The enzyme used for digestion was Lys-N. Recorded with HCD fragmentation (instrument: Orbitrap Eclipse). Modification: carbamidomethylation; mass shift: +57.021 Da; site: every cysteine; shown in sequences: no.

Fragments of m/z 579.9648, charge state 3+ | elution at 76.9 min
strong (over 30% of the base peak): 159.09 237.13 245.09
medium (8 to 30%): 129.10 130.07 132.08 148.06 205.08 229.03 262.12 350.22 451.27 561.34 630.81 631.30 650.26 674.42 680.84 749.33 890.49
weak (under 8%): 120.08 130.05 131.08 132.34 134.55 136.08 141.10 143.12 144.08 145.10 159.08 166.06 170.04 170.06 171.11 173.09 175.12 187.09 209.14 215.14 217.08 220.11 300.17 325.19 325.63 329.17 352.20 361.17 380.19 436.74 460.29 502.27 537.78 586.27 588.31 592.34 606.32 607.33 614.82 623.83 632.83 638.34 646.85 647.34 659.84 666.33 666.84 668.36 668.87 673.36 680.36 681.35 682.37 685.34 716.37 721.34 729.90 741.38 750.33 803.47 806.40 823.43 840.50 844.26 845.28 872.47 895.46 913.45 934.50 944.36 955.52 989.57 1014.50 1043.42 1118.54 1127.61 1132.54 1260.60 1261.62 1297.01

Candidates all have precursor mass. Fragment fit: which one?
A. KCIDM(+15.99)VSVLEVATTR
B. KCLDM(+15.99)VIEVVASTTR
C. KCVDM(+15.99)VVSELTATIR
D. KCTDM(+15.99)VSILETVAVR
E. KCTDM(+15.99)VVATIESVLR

Answer: C (KCVDM(+15.99)VVSELTATIR). Per candidate, the matched b and y ions number 2 for A, 2 for B, 9 for C, 1 for D and 1 for E.

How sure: 99%
What each peak is:
* 175.12 = y1
* 325.63 = b5^2
* 436.74 = y8-H2O^2
* 460.29 = y4
* 561.34 = y5
* 586.27 = b5-CH4SO
* 630.81 = b11-H2O^2
* 650.26 = b5
* 666.84 = y12-H2O^2
* 674.42 = y6
* 685.34 = b6-CH4SO
* 721.34 = a6
* 749.33 = b6
* 890.49 = y8
* 989.57 = y9
* 1260.60 = b11-H2O